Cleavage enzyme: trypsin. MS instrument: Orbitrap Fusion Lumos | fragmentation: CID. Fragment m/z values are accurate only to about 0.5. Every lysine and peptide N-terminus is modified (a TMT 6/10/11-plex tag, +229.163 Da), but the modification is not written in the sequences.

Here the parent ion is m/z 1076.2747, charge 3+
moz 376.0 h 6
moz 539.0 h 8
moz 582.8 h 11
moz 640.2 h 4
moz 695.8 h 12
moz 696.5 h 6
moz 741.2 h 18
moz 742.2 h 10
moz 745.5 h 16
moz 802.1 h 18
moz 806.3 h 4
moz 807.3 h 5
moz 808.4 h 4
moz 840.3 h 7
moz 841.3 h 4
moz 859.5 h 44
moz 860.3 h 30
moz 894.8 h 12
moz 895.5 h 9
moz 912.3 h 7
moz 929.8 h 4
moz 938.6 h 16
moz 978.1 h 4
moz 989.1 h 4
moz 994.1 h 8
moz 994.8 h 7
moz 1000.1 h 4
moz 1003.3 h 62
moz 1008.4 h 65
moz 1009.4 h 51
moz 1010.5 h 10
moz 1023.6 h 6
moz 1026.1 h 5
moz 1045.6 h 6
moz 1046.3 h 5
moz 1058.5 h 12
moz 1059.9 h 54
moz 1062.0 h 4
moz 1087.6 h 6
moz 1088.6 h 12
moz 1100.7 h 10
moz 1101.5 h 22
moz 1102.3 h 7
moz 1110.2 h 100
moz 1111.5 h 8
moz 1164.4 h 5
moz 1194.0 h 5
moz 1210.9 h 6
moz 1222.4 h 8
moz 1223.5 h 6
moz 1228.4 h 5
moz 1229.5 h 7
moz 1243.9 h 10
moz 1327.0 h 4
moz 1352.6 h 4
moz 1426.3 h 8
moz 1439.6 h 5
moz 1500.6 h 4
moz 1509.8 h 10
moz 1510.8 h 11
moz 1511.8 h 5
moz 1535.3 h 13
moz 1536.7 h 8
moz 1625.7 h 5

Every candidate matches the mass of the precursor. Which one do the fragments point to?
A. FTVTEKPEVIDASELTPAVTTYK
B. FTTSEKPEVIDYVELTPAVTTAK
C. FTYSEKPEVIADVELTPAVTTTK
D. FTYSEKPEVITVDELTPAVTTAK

Best fit: A
Matches (b and y ions) = 24 for A, 3 for B, 2 for C and 2 for D.

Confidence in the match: almost certain
Assignments: {"376.0": "y1", "582.8": "b6 2+", "640.2": "y3", "695.8": "b8 2+", "741.2": "y4", "742.2": "y4 M+1", "745.5": "b9 2+", "802.1": "b10 2+", "807.3": "b5", "840.3": "y5", "841.3": "y5 M+1", "859.5": "b11 2+", "894.8": "b12 2+", "938.6": "b13 2+", "994.1": "b14-H2O 2+", "1003.3": "b14 2+", "1008.4": "y7", "1009.4": "y7 M+1", "1059.9": "b15 2+", "1101.5": "b16-NH3 2+ or b16-H2O 2+", "1110.2": "b16 2+", "1164.4": "b6", "1194.0": "b18 2+", "1210.9": "y18 2+", "1222.4": "y9", "1223.5": "y9 M+1", "1243.9": "b19 2+", "1426.3": "b22 2+ or y22 2+", "1509.8": "y12", "1510.8": "y12 M+1"}